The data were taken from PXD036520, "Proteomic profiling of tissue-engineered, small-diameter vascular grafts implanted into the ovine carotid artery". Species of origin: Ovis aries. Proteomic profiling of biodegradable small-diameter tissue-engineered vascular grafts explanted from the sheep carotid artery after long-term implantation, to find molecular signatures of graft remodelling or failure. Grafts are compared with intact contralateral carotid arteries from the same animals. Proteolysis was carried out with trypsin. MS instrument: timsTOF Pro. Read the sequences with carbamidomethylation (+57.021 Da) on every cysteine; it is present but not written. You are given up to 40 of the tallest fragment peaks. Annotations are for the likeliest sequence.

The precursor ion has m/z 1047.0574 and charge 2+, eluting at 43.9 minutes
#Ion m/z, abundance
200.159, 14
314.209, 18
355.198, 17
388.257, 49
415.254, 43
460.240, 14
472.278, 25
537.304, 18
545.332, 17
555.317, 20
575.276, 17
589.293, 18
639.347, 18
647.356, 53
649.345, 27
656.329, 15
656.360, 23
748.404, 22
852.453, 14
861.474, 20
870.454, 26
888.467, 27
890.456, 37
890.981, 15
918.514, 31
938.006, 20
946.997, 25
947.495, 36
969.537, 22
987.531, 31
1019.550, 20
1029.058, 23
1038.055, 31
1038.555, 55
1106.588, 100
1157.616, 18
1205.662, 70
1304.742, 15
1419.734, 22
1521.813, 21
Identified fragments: 388.257 y4 | 647.356 y7 | 748.404 y8 | 861.474 y9 | 918.514 y10 | 1019.550 y11 | 1106.588 y12 | 1205.662 y13 | 1304.742 y14 | 1419.734 y15 | 890.456 y19^2 | 946.997 y20^2 | 314.209 b3 | 415.254 b4 | 472.278 b5 | 888.467 b9 | 987.531 b10 | 938.006 y20-H2O^2 | 555.317 b6-H2O | 656.360 b7-H2O | 870.454 b9-H2O | 969.537 b10-H2O | 1157.616 b12-H2O | 1038.055 precursor-H2O^2 | 1038.555 precursor-NH3^2 | 947.495 y20^2+i
Putative IDs:
1) TVLTGTTDVVSTGLTGAMGIAK	very strong
Chemical formula: C89H157N23O32S
Calculated monoisotopic mass: 2092.1086 Da
Share of listed intensity explained: 78%
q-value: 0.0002